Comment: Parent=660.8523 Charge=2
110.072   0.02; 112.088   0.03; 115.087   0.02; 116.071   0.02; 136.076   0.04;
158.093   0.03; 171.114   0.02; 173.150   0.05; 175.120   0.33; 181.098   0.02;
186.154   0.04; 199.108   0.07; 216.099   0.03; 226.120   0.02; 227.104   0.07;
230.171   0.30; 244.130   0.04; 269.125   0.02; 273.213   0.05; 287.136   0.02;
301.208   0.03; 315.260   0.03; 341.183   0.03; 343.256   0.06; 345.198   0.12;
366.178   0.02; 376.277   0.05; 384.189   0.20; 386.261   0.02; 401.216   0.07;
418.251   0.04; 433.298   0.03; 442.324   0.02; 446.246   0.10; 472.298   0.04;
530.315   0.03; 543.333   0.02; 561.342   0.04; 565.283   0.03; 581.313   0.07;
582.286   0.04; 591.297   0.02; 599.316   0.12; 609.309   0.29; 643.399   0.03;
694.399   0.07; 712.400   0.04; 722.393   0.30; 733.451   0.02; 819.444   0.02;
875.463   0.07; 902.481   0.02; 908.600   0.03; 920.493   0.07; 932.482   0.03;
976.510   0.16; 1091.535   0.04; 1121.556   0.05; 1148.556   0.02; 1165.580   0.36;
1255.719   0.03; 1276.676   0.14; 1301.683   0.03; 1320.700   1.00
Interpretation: [TMT6plex]-DTYIPTPER (high, 99%)
Modifications: a TMT 6/10/11-plex tag on the N-terminus
Monoisotopic mass: 1319.6924 Da
Error: -1.8 ppm
Backbone bonds with an ion: 7 of 8
Organism: Cupriavidus necator
Measured neutral mass: 1319.690 Da
Assignments:
175.120  y1
401.216  y3
599.316  y5
712.400  y6
875.463  y7
976.510  y8
345.198  b1
446.246  b2
609.309  b3
722.393  b4
819.444  b5
920.493  b6
158.093  y1-NH3
287.136  y2-NH3
384.189  y3-NH3
582.286  y5-NH3
591.297  b3-H2O
902.481  b6-H2O
418.251  a2
581.313  a3
694.399  a4
1320.700  p
171.114  internal-PT-CO
181.098  internal-PT-H2O
199.108  internal-PT
227.104  internal-PE
112.088  immonium R-NH3
136.076  immonium Y
230.171  cleaved tag

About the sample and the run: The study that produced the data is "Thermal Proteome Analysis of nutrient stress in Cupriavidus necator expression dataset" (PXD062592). Material from Cupriavidus necator H16 was analysed. The sample: strain: H16; material: cells. Enzyme: trypsin. Data were collected on Q Exactive. Note that fragments of known charge are reported as if singly charged.